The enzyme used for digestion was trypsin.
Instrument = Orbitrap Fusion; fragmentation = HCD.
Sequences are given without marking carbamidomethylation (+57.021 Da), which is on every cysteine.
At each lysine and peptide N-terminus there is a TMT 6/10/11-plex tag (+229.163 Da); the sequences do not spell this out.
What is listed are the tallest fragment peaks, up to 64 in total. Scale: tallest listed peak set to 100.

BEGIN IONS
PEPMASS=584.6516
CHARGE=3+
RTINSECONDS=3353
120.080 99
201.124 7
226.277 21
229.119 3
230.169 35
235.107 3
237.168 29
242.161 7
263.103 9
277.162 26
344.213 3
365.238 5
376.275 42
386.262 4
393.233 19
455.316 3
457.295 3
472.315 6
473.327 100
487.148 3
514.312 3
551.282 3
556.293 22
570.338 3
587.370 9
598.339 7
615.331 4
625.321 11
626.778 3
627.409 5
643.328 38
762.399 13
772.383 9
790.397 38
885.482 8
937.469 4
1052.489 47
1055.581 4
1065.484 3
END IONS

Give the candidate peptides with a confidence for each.
YYSFFDLNPK (almost certain, 99%)

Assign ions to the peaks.
Imm-F = 120.080, DL-CO internal = 201.124, DL internal = 229.119, cleaved tag = 230.169, SF internal = 235.107, y2++ = 237.168, FD internal = 263.103, a1 = 365.238, y1 = 376.275, b1 = 393.233, y2-H2O = 455.316, y2 = 473.327, b2 = 556.293, y3-NH3 = 570.338, y3 = 587.370, a3 = 615.331, b3-H2O = 625.321, b3 = 643.328, a4 = 762.399, b4-H2O = 772.383, b4 = 790.397, b5 = 937.469, b6 = 1052.489

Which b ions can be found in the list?
b1, b2, b3, b4, b5 and b6.